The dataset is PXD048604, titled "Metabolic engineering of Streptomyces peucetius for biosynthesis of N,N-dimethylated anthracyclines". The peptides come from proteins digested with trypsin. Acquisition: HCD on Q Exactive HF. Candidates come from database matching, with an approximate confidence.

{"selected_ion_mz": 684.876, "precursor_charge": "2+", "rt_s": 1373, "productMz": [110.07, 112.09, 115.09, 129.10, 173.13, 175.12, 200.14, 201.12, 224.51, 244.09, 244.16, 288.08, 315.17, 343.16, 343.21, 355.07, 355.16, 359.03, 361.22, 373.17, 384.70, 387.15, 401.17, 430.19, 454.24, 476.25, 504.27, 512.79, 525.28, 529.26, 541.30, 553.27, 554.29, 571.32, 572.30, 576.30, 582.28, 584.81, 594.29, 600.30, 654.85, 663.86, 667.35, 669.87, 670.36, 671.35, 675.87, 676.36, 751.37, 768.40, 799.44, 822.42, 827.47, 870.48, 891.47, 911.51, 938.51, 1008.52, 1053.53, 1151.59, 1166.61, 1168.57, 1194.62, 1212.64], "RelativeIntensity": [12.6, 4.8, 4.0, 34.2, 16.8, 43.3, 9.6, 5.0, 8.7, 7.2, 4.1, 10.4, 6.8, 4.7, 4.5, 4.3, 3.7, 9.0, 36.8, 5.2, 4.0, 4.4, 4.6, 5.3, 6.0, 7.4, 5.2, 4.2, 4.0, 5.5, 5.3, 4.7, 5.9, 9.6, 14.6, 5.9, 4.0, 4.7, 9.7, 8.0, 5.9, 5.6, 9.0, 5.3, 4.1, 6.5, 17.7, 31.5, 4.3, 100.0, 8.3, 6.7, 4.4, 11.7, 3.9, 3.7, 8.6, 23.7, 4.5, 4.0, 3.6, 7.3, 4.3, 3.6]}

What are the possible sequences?
SLSGHAALRDVSR
Certainty: 99%
Lower-ranked matches: n/a

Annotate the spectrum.
110.07 [immonium H], 112.09 [immonium R-NH3], 173.13 [a2], 175.12 [y1], 201.12 [b2], 343.21 [y3-H2O], 361.22 [y3], 476.25 [y4], 504.27 [y9-NH3 2+], 512.79 [y9 2+], 525.28 [a6], 541.30 [y10 2+], 553.27 [b6], 554.29 [b11 2+], 576.30 [y11-NH3 2+], 584.81 [y11 2+], 675.87 [parent-H2O 2+], 676.36 [parent-NH3 2+], 799.44 [y7-NH3], 870.48 [y8-NH3], 1008.52 [b10], 1151.59 [y11-NH3], 1194.62 [b12]
Probable second peptide in the scan: AKDDGIPPAAAADR, 2+, precursor 684.35. Ions: 200.14 [b2], 315.17 [b3], 430.19 [b4], 600.30 [b6], 671.35 [y7], 768.40 [y8], 938.51 [y10], 1053.53 [y11], 1168.57 [y12]